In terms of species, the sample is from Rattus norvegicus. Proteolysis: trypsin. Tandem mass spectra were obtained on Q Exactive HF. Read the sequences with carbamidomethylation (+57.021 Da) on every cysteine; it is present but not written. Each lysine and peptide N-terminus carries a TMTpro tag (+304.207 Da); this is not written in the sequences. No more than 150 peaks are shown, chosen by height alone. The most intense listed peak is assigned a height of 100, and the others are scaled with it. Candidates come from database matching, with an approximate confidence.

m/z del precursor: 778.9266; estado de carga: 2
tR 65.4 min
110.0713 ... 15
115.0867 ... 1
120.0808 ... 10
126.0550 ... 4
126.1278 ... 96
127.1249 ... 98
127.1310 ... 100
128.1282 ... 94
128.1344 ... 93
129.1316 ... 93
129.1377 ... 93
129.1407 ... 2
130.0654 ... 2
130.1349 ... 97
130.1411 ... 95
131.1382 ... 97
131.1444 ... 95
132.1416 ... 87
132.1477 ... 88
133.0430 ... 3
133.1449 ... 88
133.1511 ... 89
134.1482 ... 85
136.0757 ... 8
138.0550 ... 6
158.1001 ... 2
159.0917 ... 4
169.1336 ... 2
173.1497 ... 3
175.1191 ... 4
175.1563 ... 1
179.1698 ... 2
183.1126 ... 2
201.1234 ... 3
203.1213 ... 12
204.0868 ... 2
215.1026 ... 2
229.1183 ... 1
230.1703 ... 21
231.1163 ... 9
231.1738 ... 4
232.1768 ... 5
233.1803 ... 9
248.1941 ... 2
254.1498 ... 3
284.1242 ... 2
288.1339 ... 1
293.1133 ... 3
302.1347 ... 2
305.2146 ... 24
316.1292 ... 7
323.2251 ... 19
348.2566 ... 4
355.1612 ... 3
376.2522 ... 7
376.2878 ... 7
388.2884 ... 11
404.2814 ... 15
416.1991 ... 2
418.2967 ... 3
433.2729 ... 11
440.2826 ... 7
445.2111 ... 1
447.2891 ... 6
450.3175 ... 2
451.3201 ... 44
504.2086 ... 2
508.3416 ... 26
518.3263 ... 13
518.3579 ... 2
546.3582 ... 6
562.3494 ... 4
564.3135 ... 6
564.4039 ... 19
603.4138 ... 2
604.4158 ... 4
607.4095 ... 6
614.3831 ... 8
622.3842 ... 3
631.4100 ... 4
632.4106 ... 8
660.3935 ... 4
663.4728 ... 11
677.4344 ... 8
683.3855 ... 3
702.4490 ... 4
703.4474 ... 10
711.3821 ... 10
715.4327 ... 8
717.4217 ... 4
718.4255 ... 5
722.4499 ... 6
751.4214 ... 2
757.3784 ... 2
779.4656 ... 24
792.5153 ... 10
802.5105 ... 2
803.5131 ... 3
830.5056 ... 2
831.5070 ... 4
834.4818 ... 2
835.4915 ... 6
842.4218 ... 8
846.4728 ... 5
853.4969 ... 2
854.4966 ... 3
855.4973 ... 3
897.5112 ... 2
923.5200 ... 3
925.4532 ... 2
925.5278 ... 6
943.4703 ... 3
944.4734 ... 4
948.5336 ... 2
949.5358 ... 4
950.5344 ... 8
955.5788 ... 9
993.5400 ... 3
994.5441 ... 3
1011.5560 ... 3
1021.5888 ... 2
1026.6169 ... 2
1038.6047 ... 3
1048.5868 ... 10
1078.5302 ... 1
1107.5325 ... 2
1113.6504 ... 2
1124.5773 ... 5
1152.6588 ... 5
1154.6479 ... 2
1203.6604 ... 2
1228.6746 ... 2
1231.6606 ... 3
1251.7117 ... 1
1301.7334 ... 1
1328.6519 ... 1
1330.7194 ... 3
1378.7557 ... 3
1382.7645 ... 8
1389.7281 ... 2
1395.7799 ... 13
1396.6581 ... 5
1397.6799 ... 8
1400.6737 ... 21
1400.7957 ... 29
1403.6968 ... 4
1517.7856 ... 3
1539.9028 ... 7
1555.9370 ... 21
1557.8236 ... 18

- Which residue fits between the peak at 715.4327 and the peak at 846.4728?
  Here the gap is 131.0401, a match for methionine (M) with its residue mass of 131.0405.

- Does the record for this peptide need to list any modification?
  No modifications to list.

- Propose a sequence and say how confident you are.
  QMFMTYK (99%)

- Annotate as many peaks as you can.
  451.3201 is y1; 614.3831 is y2; 715.4327 is y3; 846.4728 is y4; 993.5400 is y5; 1124.5773 is y6; 433.2729 is b1; 564.3135 is b2; 711.3821 is b3; 842.4218 is b4; 943.4703 is b5; 925.4532 is b5-18; 683.3855 is a3; 120.0808 is imm. F; 136.0757 is imm. Y; 305.2146 is tag ion; 126.1278 is tag reporter; 127.1249 is tag reporter; 127.1310 is tag reporter; 128.1282 is tag reporter; 128.1344 is tag reporter; 129.1316 is tag reporter; 129.1377 is tag reporter; 129.1407 is tag reporter; 130.1349 is tag reporter; 130.1411 is tag reporter; 131.1382 is tag reporter; 131.1444 is tag reporter; 132.1416 is tag reporter; 132.1477 is tag reporter; 133.1449 is tag reporter; 133.1511 is tag reporter; 134.1482 is tag reporter; 994.5441 is y5 iso1

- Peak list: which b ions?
  b1, b2, b3, b4 and b5.